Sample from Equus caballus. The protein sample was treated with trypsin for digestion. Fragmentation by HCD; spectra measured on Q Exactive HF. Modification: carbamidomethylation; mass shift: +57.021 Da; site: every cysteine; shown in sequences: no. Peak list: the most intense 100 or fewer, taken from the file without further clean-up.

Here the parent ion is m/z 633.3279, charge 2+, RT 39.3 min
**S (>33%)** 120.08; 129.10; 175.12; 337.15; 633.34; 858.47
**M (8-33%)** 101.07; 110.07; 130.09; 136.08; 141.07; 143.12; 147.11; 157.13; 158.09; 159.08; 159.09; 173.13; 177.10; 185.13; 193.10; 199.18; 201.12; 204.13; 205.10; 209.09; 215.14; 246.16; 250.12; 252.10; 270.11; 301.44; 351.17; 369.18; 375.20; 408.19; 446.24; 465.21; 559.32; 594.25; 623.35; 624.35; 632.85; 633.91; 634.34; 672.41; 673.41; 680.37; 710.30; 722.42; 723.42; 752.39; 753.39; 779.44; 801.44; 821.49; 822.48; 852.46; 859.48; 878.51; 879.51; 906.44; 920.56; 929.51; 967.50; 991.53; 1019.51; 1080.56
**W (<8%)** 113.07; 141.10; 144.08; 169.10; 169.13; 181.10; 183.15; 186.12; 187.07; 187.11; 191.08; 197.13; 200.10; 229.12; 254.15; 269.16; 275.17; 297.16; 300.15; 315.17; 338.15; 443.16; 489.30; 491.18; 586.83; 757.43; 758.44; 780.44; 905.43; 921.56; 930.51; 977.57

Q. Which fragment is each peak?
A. b(3) 337.15, y(8) 858.47, y(1) 175.12, y(6) 672.41, y(4) 446.24, y(2) 246.16, y(5) 559.32, y(9) 929.51, y(8) iso1 859.48, b(4) 408.19, imm Q 101.07, y(3) 375.20, y(7) 801.44, b(5) 465.21, y(6) iso1 673.41, b(6) 594.25, b(2) 209.09, y(1)-NH3 158.09, b(3) iso1 338.15, a(2) 181.10, int. GEL 300.15, int. PQA 297.16, y(9) iso1 930.51, b(2)-H2O 191.08

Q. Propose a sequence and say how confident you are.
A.
1. [Gln->pyro-Glu]-QPQAGELLAEAR - high, 99%